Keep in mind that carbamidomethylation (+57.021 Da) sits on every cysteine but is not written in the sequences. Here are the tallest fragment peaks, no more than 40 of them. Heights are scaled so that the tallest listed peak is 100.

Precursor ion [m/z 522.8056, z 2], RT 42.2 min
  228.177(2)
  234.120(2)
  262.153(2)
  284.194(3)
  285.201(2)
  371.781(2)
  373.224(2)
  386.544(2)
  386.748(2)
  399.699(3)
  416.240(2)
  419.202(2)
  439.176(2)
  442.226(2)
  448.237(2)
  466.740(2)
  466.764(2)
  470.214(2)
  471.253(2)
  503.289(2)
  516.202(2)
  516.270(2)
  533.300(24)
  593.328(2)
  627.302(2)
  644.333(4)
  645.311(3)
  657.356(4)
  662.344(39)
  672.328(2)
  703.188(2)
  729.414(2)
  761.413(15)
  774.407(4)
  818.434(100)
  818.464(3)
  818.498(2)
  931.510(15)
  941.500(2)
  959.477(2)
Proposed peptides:
1. LLGVEGSTLR (high, 99%)
Modified residues: none
Elemental formula: C45H81N13O15
Calculated monoisotopic mass: 1043.5975 Da
Precursor error: -0.8 ppm
Share of listed intensity explained: 76%
Bond coverage: 5 of 9
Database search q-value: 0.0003
Protein: Unconventional myosin-Ic (MYO1C, Q27966)
Position in protein: 341-350
Measured neutral mass: 1043.597 Da
Marked peaks: 533.300 is y5; 662.344 is y6; 761.413 is y7; 818.434 is y8; 931.510 is y9; 284.194 is b3; 516.270 is y5-NH3; 644.333 is y6-H2O; 645.311 is y6-NH3

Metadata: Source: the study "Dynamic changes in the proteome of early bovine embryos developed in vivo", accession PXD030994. The sample material stems from Bos taurus. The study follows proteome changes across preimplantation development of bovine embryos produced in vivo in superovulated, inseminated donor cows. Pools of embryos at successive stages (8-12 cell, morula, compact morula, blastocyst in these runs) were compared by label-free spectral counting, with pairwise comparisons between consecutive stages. Protease used: trypsin. Source instrument: timsTOF Pro.